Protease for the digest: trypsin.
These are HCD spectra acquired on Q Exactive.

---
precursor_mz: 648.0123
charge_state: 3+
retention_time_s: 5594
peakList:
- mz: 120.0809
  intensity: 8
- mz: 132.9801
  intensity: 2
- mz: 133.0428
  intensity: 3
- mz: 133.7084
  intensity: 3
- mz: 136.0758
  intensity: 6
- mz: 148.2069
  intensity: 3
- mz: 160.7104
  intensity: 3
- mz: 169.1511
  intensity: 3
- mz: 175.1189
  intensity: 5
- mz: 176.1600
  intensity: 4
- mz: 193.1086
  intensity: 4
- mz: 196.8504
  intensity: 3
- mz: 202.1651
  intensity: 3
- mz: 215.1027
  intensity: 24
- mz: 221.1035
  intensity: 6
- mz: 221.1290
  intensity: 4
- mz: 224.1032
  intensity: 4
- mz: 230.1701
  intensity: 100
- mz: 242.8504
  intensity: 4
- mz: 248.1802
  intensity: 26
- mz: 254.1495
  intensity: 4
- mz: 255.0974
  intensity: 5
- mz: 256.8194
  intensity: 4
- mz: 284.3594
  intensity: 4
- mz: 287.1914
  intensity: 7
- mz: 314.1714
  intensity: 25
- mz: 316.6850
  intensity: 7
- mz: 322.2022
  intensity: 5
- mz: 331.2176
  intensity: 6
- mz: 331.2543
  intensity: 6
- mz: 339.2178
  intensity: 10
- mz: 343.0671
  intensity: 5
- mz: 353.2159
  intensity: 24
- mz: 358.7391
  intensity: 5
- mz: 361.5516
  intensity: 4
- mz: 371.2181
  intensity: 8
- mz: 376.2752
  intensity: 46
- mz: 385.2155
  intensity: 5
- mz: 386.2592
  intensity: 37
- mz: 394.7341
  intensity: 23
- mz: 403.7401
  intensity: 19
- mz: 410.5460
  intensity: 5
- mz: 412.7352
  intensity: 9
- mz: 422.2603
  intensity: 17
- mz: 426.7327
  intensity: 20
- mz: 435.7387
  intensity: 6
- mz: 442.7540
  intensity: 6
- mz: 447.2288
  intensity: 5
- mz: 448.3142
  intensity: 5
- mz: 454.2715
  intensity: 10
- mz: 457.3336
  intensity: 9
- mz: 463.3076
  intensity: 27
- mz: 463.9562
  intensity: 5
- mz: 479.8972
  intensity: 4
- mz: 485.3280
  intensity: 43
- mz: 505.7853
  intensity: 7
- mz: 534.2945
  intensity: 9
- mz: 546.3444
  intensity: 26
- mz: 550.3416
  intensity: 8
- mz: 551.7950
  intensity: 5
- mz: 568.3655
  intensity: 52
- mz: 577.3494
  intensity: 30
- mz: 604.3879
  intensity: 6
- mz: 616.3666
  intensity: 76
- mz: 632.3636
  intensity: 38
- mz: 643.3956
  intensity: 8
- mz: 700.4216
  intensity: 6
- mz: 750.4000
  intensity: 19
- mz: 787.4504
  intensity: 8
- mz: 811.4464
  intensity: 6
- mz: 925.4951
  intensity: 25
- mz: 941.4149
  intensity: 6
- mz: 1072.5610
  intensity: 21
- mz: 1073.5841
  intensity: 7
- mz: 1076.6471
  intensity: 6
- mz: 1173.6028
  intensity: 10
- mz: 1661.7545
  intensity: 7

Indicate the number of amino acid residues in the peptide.
Number of residues: 14.

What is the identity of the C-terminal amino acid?
Lysine (K).

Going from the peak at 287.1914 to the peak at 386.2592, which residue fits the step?
The separation is 99.0678, consistent with valine (V) at residue mass 99.0684.

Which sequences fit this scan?
(+229.16)-GVVM(+15.99)HTFGGYANSK(+229.16)
Certainty: 0.99

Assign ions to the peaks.
120.08 Imm-F, 136.08 Imm-Y, 230.17 intact tag, 287.19 b1, 376.28 y1, 385.22 b5^2, 386.26 b2, 426.73 b6-18^2, 435.74 b6^2, 457.33 a3, 463.31 y2, 485.33 b3, 568.37 b4-64, 577.35 y3, 632.36 b4, 811.45 y5, 925.50 y7, 1072.56 y8, 1173.60 y9